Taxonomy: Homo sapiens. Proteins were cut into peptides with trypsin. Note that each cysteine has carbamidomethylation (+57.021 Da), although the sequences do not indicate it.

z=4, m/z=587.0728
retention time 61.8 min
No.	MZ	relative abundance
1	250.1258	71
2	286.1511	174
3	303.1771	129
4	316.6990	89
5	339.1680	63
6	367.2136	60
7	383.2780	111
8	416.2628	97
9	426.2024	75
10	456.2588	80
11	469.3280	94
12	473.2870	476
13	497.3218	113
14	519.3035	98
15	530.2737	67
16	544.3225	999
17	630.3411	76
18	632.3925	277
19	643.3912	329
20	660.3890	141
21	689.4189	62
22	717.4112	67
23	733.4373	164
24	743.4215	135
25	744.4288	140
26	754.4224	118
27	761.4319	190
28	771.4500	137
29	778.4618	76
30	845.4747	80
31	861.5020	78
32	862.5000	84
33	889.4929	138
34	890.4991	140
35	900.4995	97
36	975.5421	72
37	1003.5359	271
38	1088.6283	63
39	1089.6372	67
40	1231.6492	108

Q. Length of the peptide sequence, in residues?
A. It has 20 residues.

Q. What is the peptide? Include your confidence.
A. LLRNYTQNIDTLEQVAGIQR
How sure: 99%
Next best: n/a

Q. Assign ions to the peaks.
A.
286.1511: y2-NH3+
303.1771: y2+
383.2780: b3+
416.2628: y3+
456.2588: y4-NH3+
469.3280: a4+
473.2870: y4+
497.3218: b4+
544.3225: y5+
632.3925: a5+
643.3912: y6+
660.3890: b5+
733.4373: a6+
743.4215: b6-H2O+
754.4224: y7-NH3+
761.4319: b6+
771.4500: y7+
861.5020: a7+
862.5000: a7+ M+1
889.4929: b7+
890.4991: b7+ M+1
900.4995: y8+
975.5421: a8+
1003.5359: b8+
1231.6492: b10+

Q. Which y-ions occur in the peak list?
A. y2, y3, y4, y5, y6, y7 and y8.

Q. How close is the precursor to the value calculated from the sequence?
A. Calculated m/z: 587.0698; error: +5.2 ppm.

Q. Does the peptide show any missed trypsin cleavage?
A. 1 found, after R3.

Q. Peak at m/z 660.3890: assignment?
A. m/z 660.3890 represents b5+, namely the first 5 residues (LLRNY), charge 1+.